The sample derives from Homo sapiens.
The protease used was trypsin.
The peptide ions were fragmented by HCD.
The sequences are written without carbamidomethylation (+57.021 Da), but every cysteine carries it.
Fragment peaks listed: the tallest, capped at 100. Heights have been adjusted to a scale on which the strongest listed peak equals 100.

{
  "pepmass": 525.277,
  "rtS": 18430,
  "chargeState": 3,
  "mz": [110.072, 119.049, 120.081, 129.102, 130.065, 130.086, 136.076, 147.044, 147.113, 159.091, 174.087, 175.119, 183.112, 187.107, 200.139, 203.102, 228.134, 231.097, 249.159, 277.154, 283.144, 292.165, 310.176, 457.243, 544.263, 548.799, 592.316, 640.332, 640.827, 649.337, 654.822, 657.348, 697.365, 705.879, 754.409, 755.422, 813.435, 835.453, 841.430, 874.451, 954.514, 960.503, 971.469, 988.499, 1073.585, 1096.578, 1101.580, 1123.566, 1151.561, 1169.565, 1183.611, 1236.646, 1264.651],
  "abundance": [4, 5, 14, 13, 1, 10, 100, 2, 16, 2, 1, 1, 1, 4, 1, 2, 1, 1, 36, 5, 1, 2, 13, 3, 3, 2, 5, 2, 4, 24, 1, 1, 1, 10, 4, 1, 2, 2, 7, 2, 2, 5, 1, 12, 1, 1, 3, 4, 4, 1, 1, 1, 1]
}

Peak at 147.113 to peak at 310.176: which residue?
For a gap of 163.063, the match is tyrosine (Y), with residue mass 163.063.

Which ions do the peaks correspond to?
147.113 y(1) +K; 310.176 y(2) +Y; 457.243 y(3) +F; 754.409 y(6) +PSL; 548.799 y(8)^2 +WR; 592.316 y(9)^2 +S; 649.337 y(10)^2 +N; 705.879 y(11)^2 +L; 277.154 b(2) +YL; 1264.651 b(10); 129.102 y(1)-H2O; 130.086 y(1)-NH3; 292.165 y(2)-H2O; 640.332 y(5)-NH3; 640.827 y(10)-NH3^2; 697.365 y(11)-NH3^2; 249.159 a(2); 1236.646 a(10); 200.139 int. LN-CO; 228.134 int. LN; 544.263 int. NSWR; 120.081 F immonium; 136.076 Y immonium; 159.091 W immonium

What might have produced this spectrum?
YLNSWRPSLFYK (confidence 99%)

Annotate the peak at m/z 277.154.
m/z: 277.154 | Ion: b(2) | Description: the first 2 residues (YL), charge 1+